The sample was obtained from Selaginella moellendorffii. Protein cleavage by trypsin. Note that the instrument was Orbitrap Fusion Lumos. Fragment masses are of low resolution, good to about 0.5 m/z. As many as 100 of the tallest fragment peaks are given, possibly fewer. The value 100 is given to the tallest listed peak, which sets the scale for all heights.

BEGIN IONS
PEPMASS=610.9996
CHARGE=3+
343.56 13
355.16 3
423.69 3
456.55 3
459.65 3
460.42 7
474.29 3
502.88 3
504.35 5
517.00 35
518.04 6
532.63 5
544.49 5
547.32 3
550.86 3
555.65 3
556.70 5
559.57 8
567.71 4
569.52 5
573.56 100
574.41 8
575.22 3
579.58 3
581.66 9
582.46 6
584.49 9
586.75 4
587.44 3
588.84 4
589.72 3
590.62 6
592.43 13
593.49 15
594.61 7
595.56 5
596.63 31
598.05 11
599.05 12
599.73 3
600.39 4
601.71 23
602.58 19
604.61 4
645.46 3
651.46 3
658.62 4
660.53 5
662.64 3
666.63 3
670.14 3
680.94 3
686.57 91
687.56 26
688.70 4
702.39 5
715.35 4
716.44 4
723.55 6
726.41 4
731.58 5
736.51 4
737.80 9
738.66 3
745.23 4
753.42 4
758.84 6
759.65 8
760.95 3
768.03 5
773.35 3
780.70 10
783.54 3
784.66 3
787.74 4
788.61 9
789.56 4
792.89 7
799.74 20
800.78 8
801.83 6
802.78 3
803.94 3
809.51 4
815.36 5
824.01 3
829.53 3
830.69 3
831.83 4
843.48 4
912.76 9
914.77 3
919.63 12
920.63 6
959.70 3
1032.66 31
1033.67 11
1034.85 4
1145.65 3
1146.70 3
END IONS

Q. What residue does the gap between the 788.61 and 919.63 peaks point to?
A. A difference of 131.02 is observed; it matches methionine (M), residue mass 131.04.

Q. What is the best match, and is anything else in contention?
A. WAM[Oxidation]VGVAGMLIPEVLTK (0.99)

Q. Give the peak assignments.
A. 686.57 (y6); 799.74 (y7); 912.76 (y8); 504.35 (b4); 660.53 (b6); 731.58 (b7); 788.61 (b8); 919.63 (b9); 1032.66 (b10); 517.00 (b10²⁺); 573.56 (b11²⁺); 687.56 (y6 isotope); 789.56 (b8 isotope); 800.78 (y7 isotope); 920.63 (b9 isotope); 1033.67 (b10 isotope)

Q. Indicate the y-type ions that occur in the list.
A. y6, y7 and y8.

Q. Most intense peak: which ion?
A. The identity of the m/z 573.56 peak is b11²⁺: the first 11 residues (WAMVGVAGMLI), charge 2+.

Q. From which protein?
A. Chlorophyll a-b binding protein, chloroplastic (Lhca4-1, D8QZC1), residues 97 to 113 (shared; other genes: 1).